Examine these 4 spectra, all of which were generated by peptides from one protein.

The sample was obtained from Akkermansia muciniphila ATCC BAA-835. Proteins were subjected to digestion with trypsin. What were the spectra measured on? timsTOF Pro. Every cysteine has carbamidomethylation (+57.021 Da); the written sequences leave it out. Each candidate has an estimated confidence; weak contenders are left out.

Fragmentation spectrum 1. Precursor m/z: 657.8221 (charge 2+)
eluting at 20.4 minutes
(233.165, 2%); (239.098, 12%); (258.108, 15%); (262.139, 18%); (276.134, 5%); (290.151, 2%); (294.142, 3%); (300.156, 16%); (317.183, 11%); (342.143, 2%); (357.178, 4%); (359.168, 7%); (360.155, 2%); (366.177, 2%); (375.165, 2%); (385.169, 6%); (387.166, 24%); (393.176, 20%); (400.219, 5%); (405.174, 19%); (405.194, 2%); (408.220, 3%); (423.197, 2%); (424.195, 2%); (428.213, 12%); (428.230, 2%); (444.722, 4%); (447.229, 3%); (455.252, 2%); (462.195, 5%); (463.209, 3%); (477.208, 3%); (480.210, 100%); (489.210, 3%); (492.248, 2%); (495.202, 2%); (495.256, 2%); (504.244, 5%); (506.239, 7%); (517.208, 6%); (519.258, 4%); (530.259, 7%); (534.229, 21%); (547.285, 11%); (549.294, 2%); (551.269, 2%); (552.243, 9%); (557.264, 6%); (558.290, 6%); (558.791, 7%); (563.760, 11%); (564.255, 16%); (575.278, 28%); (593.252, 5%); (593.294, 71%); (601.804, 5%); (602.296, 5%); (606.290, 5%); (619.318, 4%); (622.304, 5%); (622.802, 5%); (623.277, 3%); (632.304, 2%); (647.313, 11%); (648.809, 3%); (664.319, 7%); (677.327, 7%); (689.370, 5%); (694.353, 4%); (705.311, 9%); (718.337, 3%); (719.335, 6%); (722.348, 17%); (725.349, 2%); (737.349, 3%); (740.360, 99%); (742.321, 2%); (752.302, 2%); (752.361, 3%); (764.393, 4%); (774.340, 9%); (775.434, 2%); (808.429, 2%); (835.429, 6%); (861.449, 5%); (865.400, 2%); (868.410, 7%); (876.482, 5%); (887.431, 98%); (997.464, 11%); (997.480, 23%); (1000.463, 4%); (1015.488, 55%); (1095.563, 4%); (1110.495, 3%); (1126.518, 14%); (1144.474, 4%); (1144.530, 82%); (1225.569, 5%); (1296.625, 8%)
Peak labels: y2+ +DK 262.139; y3+ +M 393.176; y4+ +S 480.210; y5+ +I 593.294; y6+ +F 740.360; y7+ +F 887.431; y8+ +Q 1015.488; y9+ +E 1144.530; y10++ +V 622.304; b3+ +AVE 300.156; b4+ +Q 428.213; b5+ +F 575.278; b6+ +F 722.348; b7+ +I 835.429; y3-H2O+ 375.165; y4-H2O+ 462.195; y8-H2O+ 997.480; y9-H2O+ 1126.518; y9-H2O++ 563.760; y9-NH3++ 564.255; b5-H2O+ 557.264; a4+ 400.219; a5+ 547.285; a6+ 694.353; prec-H2O++ 648.809; internal EQ 258.108; internal QF 276.134; internal VEQ 357.178; internal EQF-H2O 387.166; internal EQF 405.174; internal FFIS 495.256; internal VEQF 504.244; internal EQFF 552.243; y10++ M+1 622.802
Hits:
* AVEQFFISMDK (very high, 99%)

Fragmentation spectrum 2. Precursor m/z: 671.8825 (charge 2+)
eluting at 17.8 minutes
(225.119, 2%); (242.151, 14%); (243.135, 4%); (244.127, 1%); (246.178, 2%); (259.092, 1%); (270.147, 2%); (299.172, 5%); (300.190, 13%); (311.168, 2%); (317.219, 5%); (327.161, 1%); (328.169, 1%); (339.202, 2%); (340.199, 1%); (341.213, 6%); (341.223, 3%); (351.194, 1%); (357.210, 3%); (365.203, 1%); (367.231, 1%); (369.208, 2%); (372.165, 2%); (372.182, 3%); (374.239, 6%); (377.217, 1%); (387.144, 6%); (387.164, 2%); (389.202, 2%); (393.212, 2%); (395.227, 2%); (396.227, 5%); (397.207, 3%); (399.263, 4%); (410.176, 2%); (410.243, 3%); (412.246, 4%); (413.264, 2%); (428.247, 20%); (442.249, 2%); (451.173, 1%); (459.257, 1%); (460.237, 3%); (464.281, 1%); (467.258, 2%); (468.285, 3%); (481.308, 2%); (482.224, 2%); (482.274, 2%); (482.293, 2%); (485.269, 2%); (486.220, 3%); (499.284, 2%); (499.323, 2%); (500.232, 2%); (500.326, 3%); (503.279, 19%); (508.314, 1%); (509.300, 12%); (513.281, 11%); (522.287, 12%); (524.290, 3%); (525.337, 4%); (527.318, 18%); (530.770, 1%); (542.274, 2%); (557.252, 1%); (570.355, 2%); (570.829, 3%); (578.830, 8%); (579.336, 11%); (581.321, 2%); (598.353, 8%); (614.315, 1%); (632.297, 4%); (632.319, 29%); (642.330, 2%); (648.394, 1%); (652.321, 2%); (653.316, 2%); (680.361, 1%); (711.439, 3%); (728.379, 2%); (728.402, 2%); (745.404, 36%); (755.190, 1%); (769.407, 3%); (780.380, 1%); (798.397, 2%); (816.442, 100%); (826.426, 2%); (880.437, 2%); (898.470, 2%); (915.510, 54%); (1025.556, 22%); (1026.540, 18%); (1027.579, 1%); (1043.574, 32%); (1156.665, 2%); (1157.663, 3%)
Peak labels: y2+ +VK 246.178; y3+ +Q 374.239; y4+ +E 503.279; y5+ +E 632.319; y6+ +I 745.404; y7+ +A 816.442; y8+ +V 915.510; y9+ +Q 1043.574; y9++ 522.287; y10+ +I 1156.665; y10++ 578.830; b3+ +SVI 300.190; b4+ +Q 428.247; b5+ +V 527.318; b6+ +A 598.353; b7+ +I 711.439; y3-NH3+ 357.210; y4-H2O+ 485.269; y5-H2O+ 614.315; y6-NH3+ 728.379; y8-NH3+ 898.470; y9-H2O+ 1025.556; y9-NH3+ 1026.540; y9-H2O++ 513.281; b4-H2O+ 410.243; b5-H2O+ 509.300; b6-NH3+ 581.321; a5+ 499.323; a6+ 570.355; internal IQ 242.151; internal EE 259.092; internal QVA 299.172; internal EEQV 486.220; internal IEEQ 500.232; y10++ M+1 579.336; y10+ M+1 1157.663
Hits:
* SVIQVAIEEQVK (very high, 99%)

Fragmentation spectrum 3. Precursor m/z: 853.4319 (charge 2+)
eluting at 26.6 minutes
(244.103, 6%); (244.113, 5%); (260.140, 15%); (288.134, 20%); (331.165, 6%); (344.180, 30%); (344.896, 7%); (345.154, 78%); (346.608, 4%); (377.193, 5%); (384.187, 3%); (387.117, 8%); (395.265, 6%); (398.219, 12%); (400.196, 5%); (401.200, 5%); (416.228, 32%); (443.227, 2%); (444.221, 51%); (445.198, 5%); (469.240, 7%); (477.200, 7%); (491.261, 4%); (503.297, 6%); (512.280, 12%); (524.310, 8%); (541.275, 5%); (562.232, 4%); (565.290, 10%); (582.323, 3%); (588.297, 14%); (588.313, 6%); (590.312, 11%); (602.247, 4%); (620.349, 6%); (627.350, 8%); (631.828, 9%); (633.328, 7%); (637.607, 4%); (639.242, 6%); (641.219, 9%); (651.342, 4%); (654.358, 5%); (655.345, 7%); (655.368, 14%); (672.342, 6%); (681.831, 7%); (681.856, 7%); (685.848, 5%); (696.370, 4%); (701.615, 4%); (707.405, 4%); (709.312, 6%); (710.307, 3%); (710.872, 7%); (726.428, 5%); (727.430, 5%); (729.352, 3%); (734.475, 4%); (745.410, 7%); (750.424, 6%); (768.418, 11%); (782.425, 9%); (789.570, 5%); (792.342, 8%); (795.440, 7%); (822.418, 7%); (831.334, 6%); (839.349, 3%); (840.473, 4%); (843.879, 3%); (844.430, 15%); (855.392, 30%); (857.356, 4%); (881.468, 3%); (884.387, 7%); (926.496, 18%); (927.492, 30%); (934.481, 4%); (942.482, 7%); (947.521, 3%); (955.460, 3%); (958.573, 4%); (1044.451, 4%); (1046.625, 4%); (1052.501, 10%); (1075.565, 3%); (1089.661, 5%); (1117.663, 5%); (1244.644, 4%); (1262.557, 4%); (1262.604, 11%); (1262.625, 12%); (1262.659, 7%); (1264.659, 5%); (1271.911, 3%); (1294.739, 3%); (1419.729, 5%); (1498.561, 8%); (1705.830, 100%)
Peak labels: y6+ 709.312; y8+ +VF 955.460; y9+ +P 1052.501; y11+ +PL 1262.625; y11++ 631.828; b2+ +TW 288.134; b3+ +G 345.154; b4+ +V 444.221; b5+ +P 541.275; b6+ +L 654.358; y7-NH3+ 839.349; y11-H2O+ 1244.644; y12-H2O++ 672.342; a2+ 260.140; a4+ 416.228; prec-H2O++ 844.430; internal PVFF 491.261
Hits:
* TWGVPLPVFFDENGK (very high, 99%)

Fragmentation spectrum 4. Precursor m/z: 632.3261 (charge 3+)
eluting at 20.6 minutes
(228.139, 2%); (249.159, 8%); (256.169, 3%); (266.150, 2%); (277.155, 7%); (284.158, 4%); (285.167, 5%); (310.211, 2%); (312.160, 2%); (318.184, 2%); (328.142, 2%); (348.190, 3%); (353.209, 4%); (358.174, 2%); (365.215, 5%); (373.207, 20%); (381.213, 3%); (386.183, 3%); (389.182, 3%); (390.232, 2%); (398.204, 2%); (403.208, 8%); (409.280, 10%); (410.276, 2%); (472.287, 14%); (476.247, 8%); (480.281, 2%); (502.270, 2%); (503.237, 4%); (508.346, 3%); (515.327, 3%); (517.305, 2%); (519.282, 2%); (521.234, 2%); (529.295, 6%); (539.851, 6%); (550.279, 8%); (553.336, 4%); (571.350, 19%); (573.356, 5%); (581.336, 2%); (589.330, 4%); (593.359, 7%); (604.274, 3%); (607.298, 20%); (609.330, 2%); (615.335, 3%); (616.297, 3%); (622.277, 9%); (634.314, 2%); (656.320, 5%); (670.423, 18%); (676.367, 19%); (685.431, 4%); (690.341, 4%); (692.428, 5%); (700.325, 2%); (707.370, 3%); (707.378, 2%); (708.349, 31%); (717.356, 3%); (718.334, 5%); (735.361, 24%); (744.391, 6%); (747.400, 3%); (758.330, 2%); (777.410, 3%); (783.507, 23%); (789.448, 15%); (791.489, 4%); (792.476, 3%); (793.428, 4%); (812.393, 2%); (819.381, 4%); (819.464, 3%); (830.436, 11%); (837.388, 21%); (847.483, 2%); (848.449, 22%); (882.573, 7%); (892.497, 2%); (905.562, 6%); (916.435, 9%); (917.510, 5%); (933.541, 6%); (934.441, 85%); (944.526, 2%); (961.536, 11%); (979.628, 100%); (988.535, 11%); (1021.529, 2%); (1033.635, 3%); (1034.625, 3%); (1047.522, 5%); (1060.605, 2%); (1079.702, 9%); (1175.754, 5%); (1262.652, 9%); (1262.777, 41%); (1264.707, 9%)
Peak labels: y3+ +PMR 403.208; y4+ +F 550.279; y5+ +G 607.298; y6+ +T 708.349; y7+ +E 837.388; y8+ +P 934.441; y9+ +L 1047.522; b4+ 521.234; b5+ +T 622.277; b6+ +I 735.361; b7+ +L 848.449; b8+ +L 961.536; y3-NH3+ 386.183; y6-H2O+ 690.341; y7-H2O+ 819.381; y8-H2O+ 916.435; b3-NH3+ 389.182; b5-H2O+ 604.274; b6-H2O+ 717.356; b6-NH3+ 718.334; b7-H2O+ 830.436; a6+ 707.370; a8+ 933.541
Hits:
* NYKDTILLPETGFPMR (very high, 99%)
Likely co-fragmented peptide: SPVPVLVVPVTR [z=2] - b3+ 284.158; b4+ 381.213; y4+ 472.287; b5+ 480.281; y5+ 571.350; b6+ 593.359; y6+ 670.423; b7+ 692.428; y7+ 783.507; y8+ 882.573; y9+ 979.628

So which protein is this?
Isoleucine--tRNA ligase (ileS, B2UM84).

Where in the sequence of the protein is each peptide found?
NYKDTILLPETGFPMR (7-22), AVEQFFISMDK (414-424), TWGVPLPVFFDENGK (464-478), SVIQVAIEEQVK (811-822).

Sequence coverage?
54 out of 909 residues (6%).